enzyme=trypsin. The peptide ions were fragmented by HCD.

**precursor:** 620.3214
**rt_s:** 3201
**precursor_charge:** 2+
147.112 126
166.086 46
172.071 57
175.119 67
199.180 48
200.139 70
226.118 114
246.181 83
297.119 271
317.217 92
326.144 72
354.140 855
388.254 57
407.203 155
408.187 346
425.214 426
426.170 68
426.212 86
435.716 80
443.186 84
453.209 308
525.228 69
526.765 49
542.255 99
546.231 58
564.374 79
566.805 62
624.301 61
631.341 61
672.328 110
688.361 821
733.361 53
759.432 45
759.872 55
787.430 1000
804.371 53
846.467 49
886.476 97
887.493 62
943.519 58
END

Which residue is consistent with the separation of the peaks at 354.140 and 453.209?
Here the gap is 99.069, a match for valine (V) with its residue mass of 99.068.

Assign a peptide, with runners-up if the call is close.
(pyro)-QANGVVGNEAAVK (0.99)

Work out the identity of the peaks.
  147.112 y1
  172.071 int NG
  246.181 y2
  297.119 b3
  317.217 y3
  326.144 a4
  354.140 b4
  388.254 y4
  425.214 a5
  453.209 b5
  631.341 y6
  688.361 y7
  787.430 y8
  943.519 y10

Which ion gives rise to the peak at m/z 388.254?
The identity of the m/z 388.254 peak is y4: the last 4 residues (AAVK), charge 1+.

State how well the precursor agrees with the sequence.
Computed m/z 620.3200, giving +2.2 ppm error.

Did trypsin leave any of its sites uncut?
Missed cleavages: none.